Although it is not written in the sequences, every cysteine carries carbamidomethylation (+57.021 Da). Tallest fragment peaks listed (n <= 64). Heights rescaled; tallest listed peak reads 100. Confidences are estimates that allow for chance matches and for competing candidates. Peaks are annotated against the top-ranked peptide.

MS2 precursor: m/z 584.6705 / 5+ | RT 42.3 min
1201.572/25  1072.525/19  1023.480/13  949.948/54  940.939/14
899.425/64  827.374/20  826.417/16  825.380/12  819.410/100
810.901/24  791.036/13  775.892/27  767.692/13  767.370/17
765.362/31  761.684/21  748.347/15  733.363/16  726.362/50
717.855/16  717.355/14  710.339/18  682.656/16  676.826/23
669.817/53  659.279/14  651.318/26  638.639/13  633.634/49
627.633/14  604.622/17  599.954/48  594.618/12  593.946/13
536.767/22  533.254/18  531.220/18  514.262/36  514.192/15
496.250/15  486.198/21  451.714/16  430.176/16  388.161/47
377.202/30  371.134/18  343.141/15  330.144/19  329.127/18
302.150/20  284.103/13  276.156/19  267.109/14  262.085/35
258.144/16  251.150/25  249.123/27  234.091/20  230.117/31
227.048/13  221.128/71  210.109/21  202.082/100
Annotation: b2 202.08, int. TC-CO 234.09, y4-NH3++ 249.12, int. LH 251.15, y2-H2O 258.14, int. TC 262.09, int. HE 267.11, y2 276.16, int. WE(+14.02)-CO 302.15, int. WE(+14.02) 330.14, b3-NH3 371.13, y3 377.20, b3 388.16, y7++ 451.71, y4-H2O 496.25, b4-NH3 514.19, y4 514.26, b4 531.22, y9++ 536.77, y15+++ 599.95, y16+++ 633.63, y5 651.32, b6 659.28, y11++ 669.82, y17+++ 682.66, y12-H2O++ 717.36, y12-H2O++ isotope 717.86, y12++ 726.36, y6 765.36, y13++ 775.89, y14-NH3++ 810.90, y14++ 819.41, y15++ 899.43, y16-H2O++ 940.94, y16++ 949.95, y17++ 1023.48, y9 1072.53, y10 1201.57
Suggested sequence: SNWE(+14.02)AGNTFTCSVLHEGLHNHHTEK [good, 90%]
Theoretical neutral mass: 2918.3154 Da
Backbone bonds with an ion: 19 of 24
Precursor neutral mass: 2918.316 Da

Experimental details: The sample was sourced from Homo sapiens. Peptides were generated by digestion with trypsin. Fragmentation was carried out by HCD, with Q Exactive HF as the instrument.